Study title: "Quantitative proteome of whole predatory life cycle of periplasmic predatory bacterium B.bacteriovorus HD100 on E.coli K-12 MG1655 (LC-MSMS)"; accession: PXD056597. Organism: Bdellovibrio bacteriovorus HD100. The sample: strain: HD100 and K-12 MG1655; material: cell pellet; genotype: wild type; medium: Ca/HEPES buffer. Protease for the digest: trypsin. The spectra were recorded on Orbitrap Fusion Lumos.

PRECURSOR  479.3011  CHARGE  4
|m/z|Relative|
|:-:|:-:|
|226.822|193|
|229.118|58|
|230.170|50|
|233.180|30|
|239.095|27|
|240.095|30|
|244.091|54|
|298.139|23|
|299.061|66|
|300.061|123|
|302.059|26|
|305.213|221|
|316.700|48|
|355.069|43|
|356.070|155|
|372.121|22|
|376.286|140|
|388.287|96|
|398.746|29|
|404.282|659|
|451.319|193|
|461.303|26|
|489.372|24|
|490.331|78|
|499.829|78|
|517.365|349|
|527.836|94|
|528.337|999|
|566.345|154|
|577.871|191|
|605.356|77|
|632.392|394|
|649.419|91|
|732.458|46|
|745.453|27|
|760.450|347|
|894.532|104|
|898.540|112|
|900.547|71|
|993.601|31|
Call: [TMTpro]-VIDQVGK[TMTpro]DK[TMTpro]
How sure: 99%
Also possible: -
Precursor mass error: -0.8 ppm; Bonds covered: 8 of 8; Precursor neutral mass: 1913.175 Da; Residues the ladder does not order: none
Marked peaks: [(229.118, "internal ID"), (244.091, "internal DQ"), (305.213, "intact tag"), (376.286, "a1"), (404.282, "b1"), (451.319, "y1"), (489.372, "a2"), (490.331, "internal GK[TMTpro]"), (499.829, "y3++"), (517.365, "b2"), (528.337, "y4++"), (566.345, "y2"), (577.871, "y5++"), (605.356, "internal GK[TMTpro]D"), (632.392, "b3"), (732.458, "a4"), (760.450, "b4")]